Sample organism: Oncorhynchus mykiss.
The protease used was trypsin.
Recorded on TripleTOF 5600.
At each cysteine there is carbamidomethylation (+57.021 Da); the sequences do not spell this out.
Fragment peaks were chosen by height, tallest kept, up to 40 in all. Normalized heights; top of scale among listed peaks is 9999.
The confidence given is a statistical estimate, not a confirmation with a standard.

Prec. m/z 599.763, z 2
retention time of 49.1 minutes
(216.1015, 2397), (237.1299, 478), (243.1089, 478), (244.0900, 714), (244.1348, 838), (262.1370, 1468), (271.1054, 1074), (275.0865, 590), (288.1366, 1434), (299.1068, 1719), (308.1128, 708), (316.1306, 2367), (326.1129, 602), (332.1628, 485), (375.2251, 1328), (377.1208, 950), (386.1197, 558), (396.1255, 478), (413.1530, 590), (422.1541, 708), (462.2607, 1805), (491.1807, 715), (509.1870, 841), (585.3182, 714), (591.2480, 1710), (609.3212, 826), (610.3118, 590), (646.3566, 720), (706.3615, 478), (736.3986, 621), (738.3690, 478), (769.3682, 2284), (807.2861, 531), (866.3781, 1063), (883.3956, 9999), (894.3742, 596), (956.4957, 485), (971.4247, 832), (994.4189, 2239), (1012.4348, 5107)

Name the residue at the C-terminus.
K, that is, lysine.

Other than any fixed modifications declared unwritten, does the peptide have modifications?
No, nothing to report.

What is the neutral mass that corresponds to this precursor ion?
The neutral mass is 1197.511 Da, from (m/z − 1.00728) × 2.

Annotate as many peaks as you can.
mz,ion
883.3956,y7
1012.4348,y8
316.1306,b2
769.3682,y6
994.4189,y8-H2O
462.2607,y4
591.2480,parent-NH3(2+)
262.1370,y2
288.1366,a2
375.2251,y3
866.3781,y7-NH3
609.3212,y5
413.1530,b3-NH3
807.2861,b6-NH3

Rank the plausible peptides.
  WENCFSIDK [99%]

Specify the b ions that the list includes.
b2.

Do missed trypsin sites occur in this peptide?
No.

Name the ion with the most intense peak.
The ion y7 gives the peak at m/z 883.3956; it corresponds to the last 7 residues (NCFSIDK), charge 1+.